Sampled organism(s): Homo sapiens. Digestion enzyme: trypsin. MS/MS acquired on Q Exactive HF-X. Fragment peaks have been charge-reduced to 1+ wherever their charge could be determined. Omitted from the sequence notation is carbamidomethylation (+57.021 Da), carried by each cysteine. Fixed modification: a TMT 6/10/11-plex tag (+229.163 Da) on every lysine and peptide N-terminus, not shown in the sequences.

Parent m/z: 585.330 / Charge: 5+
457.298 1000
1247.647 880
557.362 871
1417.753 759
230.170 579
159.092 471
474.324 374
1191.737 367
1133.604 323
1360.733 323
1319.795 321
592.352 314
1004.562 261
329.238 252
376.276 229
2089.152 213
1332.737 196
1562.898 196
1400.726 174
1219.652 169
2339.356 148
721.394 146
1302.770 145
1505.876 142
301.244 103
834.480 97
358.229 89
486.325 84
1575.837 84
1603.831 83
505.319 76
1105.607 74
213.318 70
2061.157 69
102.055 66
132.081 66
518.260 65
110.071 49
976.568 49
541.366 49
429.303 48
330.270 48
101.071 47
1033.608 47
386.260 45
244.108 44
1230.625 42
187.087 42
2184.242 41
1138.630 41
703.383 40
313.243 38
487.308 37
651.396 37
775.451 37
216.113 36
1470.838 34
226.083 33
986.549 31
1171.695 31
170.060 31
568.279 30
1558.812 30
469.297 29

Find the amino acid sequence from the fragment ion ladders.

For the precursor at m/z 585.330 in charge state 5+, the neutral mass is 2921.614 Da.

y ions, from the C-terminus, starting at water plus a proton (19.018):
y1 376.276: +357.258 = K(+229.16)
y2 505.319: +129.043 = E
y3 592.352: +87.033 = S
y4 721.394: +129.042 = E
y5 834.480: +113.086 = L/I
y6 1191.737: +357.257 = K(+229.16)
y7 1319.795: +128.058 = Q
y8 1505.876: +186.081 = W
y9 1562.898: +57.022 = G
End of the y ladder to MH+: 1359.72 = an unresolved gap

b series from the N-terminal end, starting value H+ (1.007):
b1 358.229: +357.222 = Q with the terminal +229.16
b2 518.260: +160.031 = C(+57.02)
b4 1004.562: +486.302 = a mass that would fit E + K(+229.16)
b5 1133.604: +129.042 = E
b6 1247.647: +114.043 = N
b7 1360.733: +113.086 = L/I
b8 1417.753: +57.020 = G
b9 1603.831: +186.078 = W
b11 2089.152: +485.321 = a mass that would fit K(+229.16) + Q

That gives QC{486.302}ENLGWQKLESEK; these steps do not settle the rest. L stands for leucine or isoleucine, which have the same mass.

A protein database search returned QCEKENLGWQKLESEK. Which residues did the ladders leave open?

The gap of 486.302 is EK[TMT6plex], calculated 486.300.
The whole peptide comes to 2921.609 Da, against 2921.614 measured.

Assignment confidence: 0.99
Explained peaks:
  101.07 Imm-Q
  102.06 Imm-E
  159.09 Imm-W
  216.11 internal-GW-CO
  230.17 intact tag
  244.11 internal-GW
  358.23 b1
  376.28 y1
  486.33 internal-QK
  487.31 y2-H2O
  505.32 y2
  518.26 b2
  592.35 y3
  651.40 y7-H2O²⁺
  703.38 y4-H2O
  721.39 y4
  834.48 y5
  976.57 a4
  986.55 b4-H2O
  1004.56 b4
  1105.61 a5
  1133.60 b5
  1191.74 y6
  1219.65 a6
  1230.63 b6-NH3
  1247.65 b6
  1302.77 y7-NH3
  1319.80 y7
  1332.74 a7
  1360.73 b7
  1400.73 b8-NH3
  1417.75 b8
  1505.88 y8
  1562.90 y9
  1575.84 a9
  1603.83 b9
  2061.16 a11
  2089.15 b11
  2184.24 b12-H2O